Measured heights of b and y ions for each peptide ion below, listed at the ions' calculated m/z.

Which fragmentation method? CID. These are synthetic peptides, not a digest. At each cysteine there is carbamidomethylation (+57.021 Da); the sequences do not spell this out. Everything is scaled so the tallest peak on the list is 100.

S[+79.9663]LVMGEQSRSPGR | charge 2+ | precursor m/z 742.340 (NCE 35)
329.193 10 y3
330.183 3 y6++
380.158 2 b3
394.212 10 y7++
416.225 12 y4
458.733 5 y8++
487.244 22 y9++
511.199 1 b4
552.764 47 y10++
572.326 2 y5
602.299 46 y11++
655.284 2 b12++
659.358 100 y6
787.417 4 y7
973.481 1 y9
1068.454 5 b9
1155.486 5 b10
1309.561 2 b12

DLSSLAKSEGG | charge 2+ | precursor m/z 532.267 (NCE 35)
229.118 22 b2
316.150 11 b3
331.179 2 y7++
349.135 9 y4
401.719 1 b8++
403.182 4 b4
418.211 8 y9++
466.240 7 b9++
474.753 3 y10++
477.230 44 y5
494.751 31 b10++
516.266 35 b5
548.267 100 y6
587.304 22 b6
661.352 23 y7
715.398 8 b7
748.384 28 y8
802.430 5 b8
835.416 68 y9
931.473 27 b9

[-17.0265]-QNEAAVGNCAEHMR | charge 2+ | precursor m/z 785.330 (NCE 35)
226.082 1 b2
306.159 4 y2
355.125 11 b3
426.162 45 b4
443.218 11 y3
487.700 4 y8++
497.199 34 b5
537.234 11 y9++
572.261 14 y4
596.267 6 b6
608.271 10 y11++
643.298 7 y5
653.289 2 b7
672.793 4 y12++
698.274 1 b13++
767.332 10 b8
803.329 10 y6
917.372 11 y7
927.362 4 b9
974.393 100 y8
1073.462 27 y9
1144.499 7 y10
1264.501 4 b12
1395.542 4 b13